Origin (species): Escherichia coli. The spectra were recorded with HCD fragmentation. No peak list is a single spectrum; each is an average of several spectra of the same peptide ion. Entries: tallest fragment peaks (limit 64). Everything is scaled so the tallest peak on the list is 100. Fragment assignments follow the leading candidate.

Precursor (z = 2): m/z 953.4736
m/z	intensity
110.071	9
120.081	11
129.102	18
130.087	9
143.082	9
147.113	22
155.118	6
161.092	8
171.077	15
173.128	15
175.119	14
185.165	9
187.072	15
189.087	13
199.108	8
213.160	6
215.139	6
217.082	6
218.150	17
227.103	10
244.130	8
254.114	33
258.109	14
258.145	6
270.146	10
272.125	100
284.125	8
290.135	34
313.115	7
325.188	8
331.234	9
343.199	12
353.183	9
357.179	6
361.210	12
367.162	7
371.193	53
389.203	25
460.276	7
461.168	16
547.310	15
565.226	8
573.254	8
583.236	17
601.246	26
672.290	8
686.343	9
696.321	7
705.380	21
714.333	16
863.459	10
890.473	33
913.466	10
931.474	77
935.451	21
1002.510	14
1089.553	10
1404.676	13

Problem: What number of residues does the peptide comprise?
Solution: The peptide is 19 residues long.

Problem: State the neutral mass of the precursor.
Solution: Computed: 1904.933 Da. Method: (m/z − 1.00728) × 2.

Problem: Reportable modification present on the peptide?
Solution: Nope.

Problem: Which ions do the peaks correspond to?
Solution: {"y1 +K": 147.113, "y2 +A": 218.150, "y3 +I": 331.234, "y4 +E": 460.276, "y5 +S": 547.310, "y7 +GT": 705.380, "y9 +PE": 931.474, "y10 +A": 1002.510, "y11 +S": 1089.553, "b2 +TS": 189.087, "b3 +T": 290.135, "b4 +V": 389.203, "y1-H2O": 129.102, "y1-NH3": 130.087, "y9-H2O": 913.466, "b2-H2O": 171.077, "b3-H2O": 272.125, "b4-H2O": 371.193, "b7-NH3": 686.343, "a2": 161.092, "a4": 361.210, "internal VI-CO": 185.165, "internal EG": 187.072, "internal PE-CO": 199.108, "internal VI": 213.160, "internal SE": 217.082, "internal PE": 227.103, "internal PEG": 284.125, "internal PEGTSE": 601.246}

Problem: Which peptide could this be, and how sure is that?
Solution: TSTVISNNSAPEGTSEIAK
Estimated probability: 99%

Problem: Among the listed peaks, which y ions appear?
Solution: y1, y2, y3, y4, y5, y7, y9, y10 and y11.

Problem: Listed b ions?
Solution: b2, b3 and b4.